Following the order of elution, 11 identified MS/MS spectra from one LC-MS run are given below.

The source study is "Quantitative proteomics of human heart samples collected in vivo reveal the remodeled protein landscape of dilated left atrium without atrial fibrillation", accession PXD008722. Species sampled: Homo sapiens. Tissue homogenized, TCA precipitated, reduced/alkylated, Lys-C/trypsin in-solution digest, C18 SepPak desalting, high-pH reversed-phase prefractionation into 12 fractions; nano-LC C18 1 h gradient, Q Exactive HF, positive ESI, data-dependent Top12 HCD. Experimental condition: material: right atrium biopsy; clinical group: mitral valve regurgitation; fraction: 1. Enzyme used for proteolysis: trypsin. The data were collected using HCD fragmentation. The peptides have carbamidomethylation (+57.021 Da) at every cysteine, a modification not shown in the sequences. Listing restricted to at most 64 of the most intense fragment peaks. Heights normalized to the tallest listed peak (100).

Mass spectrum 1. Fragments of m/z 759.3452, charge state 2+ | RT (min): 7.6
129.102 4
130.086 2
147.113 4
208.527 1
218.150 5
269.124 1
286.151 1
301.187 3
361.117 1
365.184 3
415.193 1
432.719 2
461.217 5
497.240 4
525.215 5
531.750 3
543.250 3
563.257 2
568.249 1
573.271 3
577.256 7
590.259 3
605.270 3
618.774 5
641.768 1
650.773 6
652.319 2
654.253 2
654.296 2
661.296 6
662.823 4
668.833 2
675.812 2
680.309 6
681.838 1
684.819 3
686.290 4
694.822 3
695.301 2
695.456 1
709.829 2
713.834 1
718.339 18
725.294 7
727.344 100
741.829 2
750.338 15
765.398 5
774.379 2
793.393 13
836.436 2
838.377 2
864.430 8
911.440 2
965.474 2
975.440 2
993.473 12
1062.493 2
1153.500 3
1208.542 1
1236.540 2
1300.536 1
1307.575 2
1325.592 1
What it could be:
1. EREQHIAECM(ox)AK (very high, 99%)
Backbone bonds with an ion: 11 of 11
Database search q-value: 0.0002
Species: Homo sapiens
Fragment assignments: 129.102 is y(1)-H2O, 130.086 is y(1)-NH3, 147.113 is y(1), 218.150 is y(2), 269.124 is b(2)-NH3, 286.151 is b(2), 301.187 is y(3)-CH4SO, 361.117 is int AEC, 365.184 is y(3), 415.193 is b(3), 432.719 is b(7)++, 461.217 is y(4)-CH4SO, 497.240 is b(8)++, 525.215 is y(4), 543.250 is b(4), 568.249 is b(9)-H2O++, 577.256 is b(9)++, 590.259 is y(5)-CH4SO, 641.768 is b(10)-H2O++, 650.773 is b(10)++, 652.319 is a(5), 654.253 is y(5), 661.296 is y(6)-CH4SO, 662.823 is y(11)-CH4SO++, 680.309 is b(5), 686.290 is b(11)++, 694.822 is y(11)++, 725.294 is y(6), 727.344 is p-CH4SO++, 750.338 is p-H2O++, 765.398 is a(6), 774.379 is y(7)-CH4SO, 793.393 is b(6), 836.436 is a(7), 838.377 is y(7), 864.430 is b(7), 911.440 is y(8)-CH4SO, 965.474 is a(8), 975.440 is y(8), 993.473 is b(8), 1153.500 is b(9), 1236.540 is b(10)-CH4SO, 1300.536 is b(10), 1307.575 is b(11)-CH4SO

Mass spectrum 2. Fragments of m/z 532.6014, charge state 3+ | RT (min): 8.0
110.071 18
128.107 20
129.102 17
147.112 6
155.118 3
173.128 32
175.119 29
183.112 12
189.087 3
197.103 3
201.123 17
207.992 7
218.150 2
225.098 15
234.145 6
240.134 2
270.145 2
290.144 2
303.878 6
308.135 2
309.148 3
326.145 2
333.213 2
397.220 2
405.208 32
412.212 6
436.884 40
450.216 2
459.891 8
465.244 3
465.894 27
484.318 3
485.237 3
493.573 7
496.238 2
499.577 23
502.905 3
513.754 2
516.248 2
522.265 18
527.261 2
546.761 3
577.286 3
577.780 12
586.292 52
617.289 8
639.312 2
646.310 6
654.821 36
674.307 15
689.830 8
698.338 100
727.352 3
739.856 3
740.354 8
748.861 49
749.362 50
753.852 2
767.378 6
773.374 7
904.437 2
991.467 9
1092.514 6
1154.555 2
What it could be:
1. VTSHQNRVGPDTER (very high, 99%)
Backbone bonds with an ion: 11 of 13
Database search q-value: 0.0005
Species: Homo sapiens
Fragment assignments: 110.071 is H immonium, 173.128 is a(2), 175.119 is y(1), 183.112 is b(2)-H2O, 189.087 is int TS, 197.103 is int SH-CO, 201.123 is b(2), 225.098 is int SH, 270.145 is b(3)-H2O, 308.135 is int TSH-H2O, 309.148 is y(5)++, 326.145 is int TSH, 405.208 is y(3), 412.212 is b(7)++, 436.884 is y(11)+++, 465.244 is y(8)++, 465.894 is y(12)+++, 499.577 is y(13)+++, 513.754 is y(9)-NH3++, 522.265 is y(9)++, 577.286 is y(10)-H2O++, 577.780 is y(10)-NH3++, 586.292 is y(10)++, 617.289 is y(5), 646.310 is y(11)-NH3++, 654.821 is y(11)++, 674.307 is y(6), 689.830 is y(12)-NH3++, 698.338 is y(12)++, 739.856 is y(13)-H2O++, 740.354 is y(13)-NH3++, 748.861 is y(13)++, 749.362 is y(13)++ iso1, 773.374 is y(7), 1154.555 is y(10)-NH3

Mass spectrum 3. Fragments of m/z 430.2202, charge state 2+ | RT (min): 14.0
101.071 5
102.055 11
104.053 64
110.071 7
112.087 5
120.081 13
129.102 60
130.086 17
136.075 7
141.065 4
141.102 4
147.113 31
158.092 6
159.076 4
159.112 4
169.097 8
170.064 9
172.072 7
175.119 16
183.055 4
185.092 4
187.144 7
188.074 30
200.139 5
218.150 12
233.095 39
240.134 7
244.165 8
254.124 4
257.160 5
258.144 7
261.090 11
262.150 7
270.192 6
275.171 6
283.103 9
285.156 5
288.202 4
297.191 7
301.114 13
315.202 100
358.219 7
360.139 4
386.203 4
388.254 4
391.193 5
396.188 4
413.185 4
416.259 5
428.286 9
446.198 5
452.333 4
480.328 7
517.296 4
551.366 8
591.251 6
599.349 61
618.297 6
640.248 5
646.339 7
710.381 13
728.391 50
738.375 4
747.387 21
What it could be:
1. MEGNLPAK (very high, 99%)
Backbone bonds with an ion: 6 of 7
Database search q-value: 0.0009
Species: Homo sapiens
Fragment assignments: 102.055 is E immonium, 104.053 is M immonium, 129.102 is y(1)-H2O, 130.086 is y(1)-NH3, 141.102 is int PA-CO, 147.113 is y(1), 169.097 is int PA, 172.072 is int GN, 200.139 is y(2)-H2O, 218.150 is y(2), 233.095 is a(2), 261.090 is b(2), 283.103 is int EGN-H2O, 285.156 is int GNL, 297.191 is y(3)-H2O, 301.114 is int EGN, 315.202 is y(3), 428.286 is y(4), 599.349 is y(6), 710.381 is y(7)-H2O, 728.391 is y(7)

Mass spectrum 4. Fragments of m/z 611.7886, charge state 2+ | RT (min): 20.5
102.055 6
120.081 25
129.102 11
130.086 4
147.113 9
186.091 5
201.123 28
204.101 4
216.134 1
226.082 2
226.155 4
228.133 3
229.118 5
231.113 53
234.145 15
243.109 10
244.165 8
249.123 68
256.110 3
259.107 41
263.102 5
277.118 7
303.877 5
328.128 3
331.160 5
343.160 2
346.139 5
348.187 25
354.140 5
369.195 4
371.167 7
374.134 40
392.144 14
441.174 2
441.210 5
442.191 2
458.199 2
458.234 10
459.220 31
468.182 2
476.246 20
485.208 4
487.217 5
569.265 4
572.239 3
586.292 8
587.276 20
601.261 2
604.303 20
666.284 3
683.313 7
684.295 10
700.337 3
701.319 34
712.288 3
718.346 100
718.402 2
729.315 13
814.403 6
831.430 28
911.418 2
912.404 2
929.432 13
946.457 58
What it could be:
1. EFDINQQNSK (very high, 99%)
Backbone bonds with an ion: 8 of 9
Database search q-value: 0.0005
Species: Homo sapiens
Fragment assignments: 102.055 is a(1), 120.081 is F immonium, 129.102 is y(1)-H2O, 130.086 is y(1)-NH3, 147.113 is y(1), 201.123 is int DI-CO, 216.134 is y(2)-H2O, 228.133 is int IN, 229.118 is int DI, 234.145 is y(2), 243.109 is int NQ, 249.123 is a(2), 259.107 is b(2)-H2O, 263.102 is int FD, 277.118 is b(2), 331.160 is y(3)-NH3, 343.160 is int DIN, 348.187 is y(3), 371.167 is int NQQ, 374.134 is b(3)-H2O, 392.144 is b(3), 458.199 is int QQNS, 458.234 is y(4)-H2O, 459.220 is y(4)-NH3, 476.246 is y(4), 485.208 is int NQQN, 487.217 is b(4)-H2O, 586.292 is y(5)-H2O, 587.276 is y(5)-NH3, 601.261 is b(5)-H2O, 604.303 is y(5), 700.337 is y(6)-H2O, 701.319 is y(6)-NH3, 718.346 is y(6), 729.315 is b(6)-H2O, 814.403 is y(7)-NH3, 831.430 is y(7), 929.432 is y(8)-NH3, 946.457 is y(8)

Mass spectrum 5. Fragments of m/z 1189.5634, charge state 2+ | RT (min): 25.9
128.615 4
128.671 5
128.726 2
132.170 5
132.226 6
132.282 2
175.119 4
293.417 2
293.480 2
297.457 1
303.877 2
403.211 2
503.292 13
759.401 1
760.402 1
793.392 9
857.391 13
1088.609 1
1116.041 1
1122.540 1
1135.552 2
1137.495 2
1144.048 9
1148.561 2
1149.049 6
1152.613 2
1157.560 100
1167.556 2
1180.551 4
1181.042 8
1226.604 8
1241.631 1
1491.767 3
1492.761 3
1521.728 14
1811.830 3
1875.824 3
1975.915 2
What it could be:
1. M(ox)VRPNQDGTLIASCSNDQTVR (high, 90%)
Backbone bonds with an ion: 6 of 20
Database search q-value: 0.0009
Species: Homo sapiens
Fragment assignments: 175.119 is y(1), 403.211 is b(3), 503.292 is y(4), 793.392 is b(7)-CH4SO, 857.391 is b(7), 1116.041 is y(20)++, 1137.495 is y(10), 1157.560 is p-CH4SO++, 1180.551 is p-H2O++, 1181.042 is p-NH3++, 1241.631 is b(11), 1521.728 is y(14), 1811.830 is b(17)-CH4SO, 1875.824 is b(17), 1975.915 is y(18)

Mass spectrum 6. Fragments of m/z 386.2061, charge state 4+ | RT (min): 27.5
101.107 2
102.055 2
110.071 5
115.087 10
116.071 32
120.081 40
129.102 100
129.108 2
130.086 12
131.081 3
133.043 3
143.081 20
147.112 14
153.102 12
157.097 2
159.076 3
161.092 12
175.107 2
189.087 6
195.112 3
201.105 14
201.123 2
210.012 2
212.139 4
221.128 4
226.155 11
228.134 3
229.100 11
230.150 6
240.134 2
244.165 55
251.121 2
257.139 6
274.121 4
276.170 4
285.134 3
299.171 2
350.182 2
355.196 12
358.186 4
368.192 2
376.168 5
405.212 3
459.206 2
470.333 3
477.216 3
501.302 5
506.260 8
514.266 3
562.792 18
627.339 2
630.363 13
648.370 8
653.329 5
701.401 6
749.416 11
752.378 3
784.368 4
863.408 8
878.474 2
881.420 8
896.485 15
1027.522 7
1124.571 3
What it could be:
1. STTKPMFTFKEPK (very high, 99%)
Backbone bonds with an ion: 9 of 12
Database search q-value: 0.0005
Species: Homo sapiens
Fragment assignments: 101.107 is K immonium, 102.055 is E immonium, 120.081 is F immonium, 129.102 is y(1)-H2O, 130.086 is y(1)-NH3, 147.112 is y(1), 161.092 is a(2), 189.087 is b(2), 201.105 is b(4)-NH3++, 212.139 is int TK-H2O, 226.155 is y(2)-H2O, 229.100 is int PM, 230.150 is int TK, 244.165 is y(2), 276.170 is int FK, 355.196 is y(3)-H2O, 376.168 is int PMF, 405.212 is int FKE, 477.216 is int PMFT, 501.302 is y(4), 506.260 is int TFKE, 514.266 is y(8)++, 562.792 is y(9)++, 630.363 is y(5)-H2O, 648.370 is y(5), 749.416 is y(6), 752.378 is int PMFTFK, 878.474 is y(7)-H2O, 896.485 is y(7), 1027.522 is y(8), 1124.571 is y(9)

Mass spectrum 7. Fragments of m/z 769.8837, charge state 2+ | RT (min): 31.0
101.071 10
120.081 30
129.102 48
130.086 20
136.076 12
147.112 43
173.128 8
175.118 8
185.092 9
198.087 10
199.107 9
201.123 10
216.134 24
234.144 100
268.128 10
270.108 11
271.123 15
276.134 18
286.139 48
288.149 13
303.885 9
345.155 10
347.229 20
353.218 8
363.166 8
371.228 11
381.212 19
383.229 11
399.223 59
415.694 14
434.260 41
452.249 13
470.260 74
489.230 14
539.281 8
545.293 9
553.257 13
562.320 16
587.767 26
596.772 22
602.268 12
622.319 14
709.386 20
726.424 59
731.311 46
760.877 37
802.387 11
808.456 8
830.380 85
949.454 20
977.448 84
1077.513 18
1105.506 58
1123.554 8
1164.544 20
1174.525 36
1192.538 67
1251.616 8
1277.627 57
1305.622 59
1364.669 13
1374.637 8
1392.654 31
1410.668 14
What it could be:
1. MRQGEEVFQSLSK (very high, 99%)
Backbone bonds with an ion: 10 of 12
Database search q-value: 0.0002
Species: Homo sapiens
Fragment assignments: 101.071 is Q immonium, 120.081 is F immonium, 129.102 is y(1)-H2O, 130.086 is y(1)-NH3, 147.112 is y(1), 173.128 is int SL-CO, 201.123 is int SL, 216.134 is y(2)-H2O, 234.144 is y(2), 271.123 is b(2)-NH3, 276.134 is int FQ, 288.149 is b(2), 345.155 is int FQS-H2O, 347.229 is y(3), 363.166 is int FQS, 415.694 is b(7)++, 434.260 is y(4), 489.230 is b(8)++, 545.293 is y(5)-NH3, 553.257 is b(9)++, 562.320 is y(5), 587.767 is b(10)-H2O++, 596.772 is b(10)++, 602.268 is b(5), 709.386 is y(6), 731.311 is b(6), 760.877 is p-H2O++, 802.387 is a(7), 808.456 is y(7), 830.380 is b(7), 949.454 is a(8), 977.448 is b(8), 1077.513 is a(9), 1105.506 is b(9), 1123.554 is y(10), 1164.544 is a(10), 1174.525 is b(10)-H2O, 1192.538 is b(10), 1251.616 is y(11), 1277.627 is a(11), 1305.622 is b(11), 1374.637 is b(12)-H2O, 1392.654 is b(12)

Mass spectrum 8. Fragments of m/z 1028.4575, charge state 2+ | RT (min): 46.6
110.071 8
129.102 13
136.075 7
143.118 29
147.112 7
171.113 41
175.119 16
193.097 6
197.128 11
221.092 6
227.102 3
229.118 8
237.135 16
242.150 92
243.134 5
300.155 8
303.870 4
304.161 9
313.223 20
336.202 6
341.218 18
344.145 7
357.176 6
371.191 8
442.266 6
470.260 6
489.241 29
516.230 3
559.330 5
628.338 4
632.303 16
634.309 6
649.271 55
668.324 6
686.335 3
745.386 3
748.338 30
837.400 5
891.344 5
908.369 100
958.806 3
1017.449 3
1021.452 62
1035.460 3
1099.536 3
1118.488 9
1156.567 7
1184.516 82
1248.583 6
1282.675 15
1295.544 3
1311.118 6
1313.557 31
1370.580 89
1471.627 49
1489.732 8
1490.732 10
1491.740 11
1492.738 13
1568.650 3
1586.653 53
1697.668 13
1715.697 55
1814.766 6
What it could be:
1. GLAVEDTGEYLCVCGQER (very high, 99%)
Backbone bonds with an ion: 15 of 17
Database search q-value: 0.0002
Fragment assignments: 136.075 is Y immonium, 143.118 is a(2), 171.113 is b(2), 175.119 is y(1), 229.118 is int VE, 242.150 is b(3), 300.155 is int AVE, 304.161 is y(2), 313.223 is a(4), 341.218 is b(4), 344.145 is int VED, 442.266 is a(5), 470.260 is b(5), 489.241 is y(4), 649.271 is y(5), 668.324 is b(7)-H2O, 686.335 is b(7), 748.338 is y(6), 891.344 is y(7)-NH3, 908.369 is y(7), 1017.449 is b(10)-H2O, 1021.452 is y(8), 1035.460 is b(10), 1184.516 is y(9), 1295.544 is y(10)-H2O, 1313.557 is y(10), 1370.580 is y(11), 1471.627 is y(12), 1568.650 is y(13)-H2O, 1586.653 is y(13), 1715.697 is y(14), 1814.766 is y(15)

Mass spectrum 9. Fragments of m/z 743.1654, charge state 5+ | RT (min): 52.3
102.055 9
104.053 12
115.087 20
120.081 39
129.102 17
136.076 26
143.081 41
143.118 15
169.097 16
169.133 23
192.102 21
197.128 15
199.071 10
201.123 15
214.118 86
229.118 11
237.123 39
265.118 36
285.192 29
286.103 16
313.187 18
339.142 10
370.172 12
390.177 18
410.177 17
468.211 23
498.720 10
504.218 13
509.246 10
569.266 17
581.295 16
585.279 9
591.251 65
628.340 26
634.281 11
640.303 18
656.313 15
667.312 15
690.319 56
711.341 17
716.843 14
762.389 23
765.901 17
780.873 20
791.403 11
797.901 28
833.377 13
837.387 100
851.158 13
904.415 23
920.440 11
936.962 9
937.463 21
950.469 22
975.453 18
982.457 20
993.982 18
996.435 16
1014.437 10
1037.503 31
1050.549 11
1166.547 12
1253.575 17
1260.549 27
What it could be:
1. AAAVPVEFQEHHLSEVQNMASEEKLEQVLSSM(ox)K (high, 90%)
Backbone bonds with an ion: 11 of 32
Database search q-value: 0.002
Species: Homo sapiens
Fragment assignments: 102.055 is E immonium, 104.053 is M immonium, 115.087 is a(2), 120.081 is F immonium, 129.102 is y(1)-H2O, 143.081 is b(2), 214.118 is b(3), 285.192 is a(4), 313.187 is b(4), 468.211 is y(4), 581.295 is y(5), 762.389 is y(13)++, 765.901 is y(14)-CH4SO++, 791.403 is y(7)-NH3, 797.901 is y(14)++, 920.440 is y(16)++, 936.962 is b(17)++, 937.463 is y(8), 993.982 is b(18)++, 1050.549 is y(9)
Likely co-fragmented peptide: YTPSGQAGAAASESLFVSNHAY (3+, m/z 743.35): 265.118 is b(2), 390.177 is y(3), 504.218 is y(4), 591.251 is y(5), 634.281 is b(6), 690.319 is y(6), 833.377 is b(9), 837.387 is y(7), 904.415 is b(10), 950.469 is y(8), 975.453 is b(11), 1037.503 is y(9), 1166.547 is y(10), 1253.575 is y(11)

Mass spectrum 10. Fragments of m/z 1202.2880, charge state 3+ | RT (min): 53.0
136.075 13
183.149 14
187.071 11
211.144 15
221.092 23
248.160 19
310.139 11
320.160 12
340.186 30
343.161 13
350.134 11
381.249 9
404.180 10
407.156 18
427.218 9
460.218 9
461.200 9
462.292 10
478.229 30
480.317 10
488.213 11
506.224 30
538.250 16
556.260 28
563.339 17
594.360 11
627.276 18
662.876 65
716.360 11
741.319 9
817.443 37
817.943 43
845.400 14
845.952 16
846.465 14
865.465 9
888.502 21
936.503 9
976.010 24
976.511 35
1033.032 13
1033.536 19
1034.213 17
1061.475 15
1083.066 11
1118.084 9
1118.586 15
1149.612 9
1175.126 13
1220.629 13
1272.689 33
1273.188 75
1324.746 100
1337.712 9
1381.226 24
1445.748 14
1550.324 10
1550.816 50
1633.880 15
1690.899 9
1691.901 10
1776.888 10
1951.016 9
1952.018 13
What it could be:
1. YGVGEPLESEPVLAVNPYGPPDPPKNPEVTTITK (high, 90%)
Backbone bonds with an ion: 16 of 33
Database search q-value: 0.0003
Species: Homo sapiens
Fragment assignments: 136.075 is Y immonium, 183.149 is int PL-CO, 187.071 is int GE, 211.144 is int PL, 221.092 is b(2), 248.160 is y(2), 310.139 is int PPD, 320.160 is b(3), 340.186 is int EPL, 343.161 is int GVGE, 381.249 is int PVLA, 427.218 is int PLES, 462.292 is y(4), 478.229 is a(5), 480.317 is int PVLAV, 488.213 is b(5)-H2O, 506.224 is b(5), 556.260 is int PLESE, 563.339 is y(5), 594.360 is int PVLAVN, 627.276 is int PYGPPD, 662.876 is y(12)++, 716.360 is b(7), 817.443 is y(15)++, 817.943 is y(15)++ iso1, 845.400 is b(8), 845.952 is y(16)++, 888.502 is y(8), 976.010 is y(18)++, 976.511 is y(18)++ iso1, 1033.032 is y(19)++, 1033.536 is y(19)++ iso1, 1061.475 is b(10), 1118.084 is y(21)++, 1118.586 is y(21)++ iso1, 1272.689 is y(24)++, 1273.188 is y(24)++ iso1, 1324.746 is y(12), 1550.324 is y(29)++, 1633.880 is y(15), 1690.899 is y(16), 1691.901 is y(16) iso1, 1951.016 is y(18), 1952.018 is y(18) iso1

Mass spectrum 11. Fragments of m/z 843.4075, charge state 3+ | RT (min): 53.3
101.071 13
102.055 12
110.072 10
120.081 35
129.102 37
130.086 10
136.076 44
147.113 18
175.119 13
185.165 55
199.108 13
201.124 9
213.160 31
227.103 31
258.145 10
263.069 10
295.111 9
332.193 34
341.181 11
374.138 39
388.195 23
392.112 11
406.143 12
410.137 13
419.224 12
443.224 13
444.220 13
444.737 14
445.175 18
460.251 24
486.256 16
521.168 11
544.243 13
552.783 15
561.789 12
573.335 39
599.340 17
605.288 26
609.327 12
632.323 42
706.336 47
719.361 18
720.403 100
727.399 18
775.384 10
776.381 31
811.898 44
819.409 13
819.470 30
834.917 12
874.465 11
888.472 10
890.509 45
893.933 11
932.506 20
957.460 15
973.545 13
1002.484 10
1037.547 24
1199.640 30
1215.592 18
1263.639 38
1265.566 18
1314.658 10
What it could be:
1. LVESGIQFM(ox)DEPEM(ox)AVFLQNAK (very high, 99%)
Backbone bonds with an ion: 14 of 21
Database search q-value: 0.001
Species: Homo sapiens
Fragment assignments: 101.071 is Q immonium, 102.055 is E immonium, 120.081 is F immonium, 129.102 is y(1)-H2O, 130.086 is y(1)-NH3, 147.113 is y(1), 185.165 is a(2), 199.108 is int EP-CO, 201.124 is y(2)-NH3, 213.160 is b(2), 227.103 is int EP, 258.145 is int SGI, 263.069 is int M(ox)D, 295.111 is int FM(ox), 332.193 is y(3), 374.138 is int PEM(ox), 392.112 is int M(ox)DE, 410.137 is int FM(ox)D, 443.224 is y(4)-NH3, 445.175 is int PEM(ox)A, 460.251 is y(4), 486.256 is b(5), 544.243 is int PEM(ox)AV, 573.335 is y(5), 599.340 is b(6), 632.323 is y(11)++, 720.403 is y(6), 727.399 is b(7), 819.470 is y(7), 874.465 is b(8), 890.509 is y(8), 973.545 is y(9)-CH4SO, 1037.547 is y(9), 1199.640 is y(11)-CH4SO, 1263.639 is y(11), 1265.566 is b(11)